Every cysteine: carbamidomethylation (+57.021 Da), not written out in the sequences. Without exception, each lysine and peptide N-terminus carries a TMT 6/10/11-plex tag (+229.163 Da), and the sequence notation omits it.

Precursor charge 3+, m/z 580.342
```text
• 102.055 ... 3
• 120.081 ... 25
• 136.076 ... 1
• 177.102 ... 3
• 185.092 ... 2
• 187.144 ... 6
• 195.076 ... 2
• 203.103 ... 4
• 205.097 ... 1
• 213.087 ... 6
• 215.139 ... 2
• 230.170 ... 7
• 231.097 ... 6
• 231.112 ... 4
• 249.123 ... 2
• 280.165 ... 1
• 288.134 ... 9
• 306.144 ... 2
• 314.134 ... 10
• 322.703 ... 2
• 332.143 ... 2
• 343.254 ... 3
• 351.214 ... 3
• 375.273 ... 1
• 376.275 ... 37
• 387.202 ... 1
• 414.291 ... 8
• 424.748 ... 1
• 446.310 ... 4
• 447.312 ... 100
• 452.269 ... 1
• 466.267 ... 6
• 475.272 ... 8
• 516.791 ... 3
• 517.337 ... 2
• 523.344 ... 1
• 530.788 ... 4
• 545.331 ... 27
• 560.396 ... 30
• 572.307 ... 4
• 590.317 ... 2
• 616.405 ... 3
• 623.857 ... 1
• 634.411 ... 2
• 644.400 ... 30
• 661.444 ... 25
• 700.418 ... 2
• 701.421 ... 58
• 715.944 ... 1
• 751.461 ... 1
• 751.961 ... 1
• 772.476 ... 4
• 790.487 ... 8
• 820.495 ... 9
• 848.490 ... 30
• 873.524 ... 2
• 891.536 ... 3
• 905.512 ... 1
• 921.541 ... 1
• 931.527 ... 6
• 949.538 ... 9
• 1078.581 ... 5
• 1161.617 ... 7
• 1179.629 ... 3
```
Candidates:
1) LAMVGFTETLAK (99%)
Modified residues: only the fixed ones
Formula: C74[13C]8H137N15[15N]2O21S
Calculated monoisotopic mass: 1738.0105 Da
Share of listed intensity explained: 89%
Bond coverage: 11 of 11
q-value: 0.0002
Source protein: Peroxisomal hydratase-dehydrogenase-epimerase (CTHT_0039010, G0S3V4)
Taxon: Chaetomium thermophilum
Neutral mass: 1738.004 Da
Marked peaks: E immonium (102.055) | F immonium (120.081) | internal GF-CO (177.102) | internal TL-CO (187.144) | internal TE-CO (203.103) | internal GF (205.097) | internal TE-H2O (213.087) | internal TL (215.139) | cleaved tag (230.170) | internal TE (231.097) | internal FT-H2O (231.112) | internal FT (249.123) | internal GFT-H2O (288.134) | internal GFT (306.144) | internal TET-H2O (314.134) | internal TET (332.143) | b1 (343.254) | y1 (376.275) | b2 (414.291) | y2 (447.312) | a3 (517.337) | b3 (545.331) | y3 (560.396) | a4 (616.405) | b4 (644.400) | y4 (661.444) | b5 (701.421) | y5-H2O (772.476) | y5 (790.487) | a6 (820.495) | b6 (848.490) | y6-H2O (873.524) | y6 (891.536) | a7 (921.541) | b7-H2O (931.527) | b7 (949.538) | b8 (1078.581) | b9-H2O (1161.617) | b9 (1179.629)

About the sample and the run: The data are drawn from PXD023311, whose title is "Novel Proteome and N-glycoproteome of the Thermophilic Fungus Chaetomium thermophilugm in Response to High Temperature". Species sampled: Thermochaetoides thermophila. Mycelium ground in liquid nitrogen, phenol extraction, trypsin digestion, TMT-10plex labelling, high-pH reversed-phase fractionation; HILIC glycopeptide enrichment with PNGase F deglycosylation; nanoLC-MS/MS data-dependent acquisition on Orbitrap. The protease used was trypsin. The fragmentation method was HCD, and the measurements were made on Q Exactive Plus.